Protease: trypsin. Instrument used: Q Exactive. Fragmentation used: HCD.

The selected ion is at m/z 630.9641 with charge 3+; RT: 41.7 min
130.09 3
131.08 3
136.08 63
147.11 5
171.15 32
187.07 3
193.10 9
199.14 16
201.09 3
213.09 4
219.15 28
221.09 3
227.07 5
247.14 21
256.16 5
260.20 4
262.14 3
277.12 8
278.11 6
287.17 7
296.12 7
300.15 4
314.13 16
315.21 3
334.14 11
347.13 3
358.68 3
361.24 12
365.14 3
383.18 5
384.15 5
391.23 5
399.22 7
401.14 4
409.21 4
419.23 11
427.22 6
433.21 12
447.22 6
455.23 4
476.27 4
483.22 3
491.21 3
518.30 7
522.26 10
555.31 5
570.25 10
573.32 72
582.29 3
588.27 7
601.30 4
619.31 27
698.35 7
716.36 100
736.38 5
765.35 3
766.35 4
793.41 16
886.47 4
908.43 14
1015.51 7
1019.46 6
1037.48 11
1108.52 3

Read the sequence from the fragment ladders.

Taking the precursor at m/z 630.9641 with its charge of 3+, we get a neutral mass of 1889.870 Da.

Starting from water plus a proton (19.018), the y series reads from the C-terminus:
y1 147.11: +128.09 = K
y2 260.20: +113.09 = L/I
y3 361.24: +101.04 = T
y4 476.27: +115.03 = D
y5 573.32: +97.05 = P
y6 736.38: +163.06 = Y
y7 793.41: +57.03 = G
y8 908.43: +115.02 = D
y9 1037.48: +129.05 = E
y10 1108.52: +71.04 = A
The whole peptide (MH+) lies 782.36 above the last y ion, matching an unread stretch

b series from the N-terminal end, starting value H+ (1.007):
b2 199.14: +198.13 = a gap consistent with V + V
b3 256.16: +57.02 = G
b4 419.23: +163.07 = Y
b5 582.29: +163.06 = Y

Between the cleavages of b 582.29 and y 1108.52, by the precursor mass: 201.08 = a gap, perhaps N + S

Putting the steps together: [gap 198.13]GYY[gap 201.08]AEDGYPDTLK. This is not a full sequence. L is written for L/I.

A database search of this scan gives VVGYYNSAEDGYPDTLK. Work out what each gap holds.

198.13 Da is VV, whose residues add up to 198.137.
201.08 Da is NS, whose residues add up to 201.075.
Total: 1889.868 Da calculated, 1889.870 Da from the precursor.

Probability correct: 0.99
Marked peaks: 130.09 = y1-NH3, 136.08 = imm Y, 147.11 = y1, 171.15 = a2, 193.10 = GY-CO internal, 199.14 = b2, 201.09 = AE internal, 213.09 = PD internal, 221.09 = GY internal, 256.16 = b3, 260.20 = y2, 278.11 = YN internal, 287.17 = y5^2, 296.12 = PDT-H2O internal, 314.13 = PDT internal, 347.13 = YNS-H2O internal, 361.24 = y3, 365.14 = YNS internal, 391.23 = a4, 419.23 = b4, 427.22 = PDTL internal, 476.27 = y4, 483.22 = VGYY internal, 555.31 = y5-H2O, 573.32 = y5, 582.29 = b5, 736.38 = y6, 765.35 = b7-H2O, 793.41 = y7, 908.43 = y8, 1019.46 = y9-H2O, 1037.48 = y9, 1108.52 = y10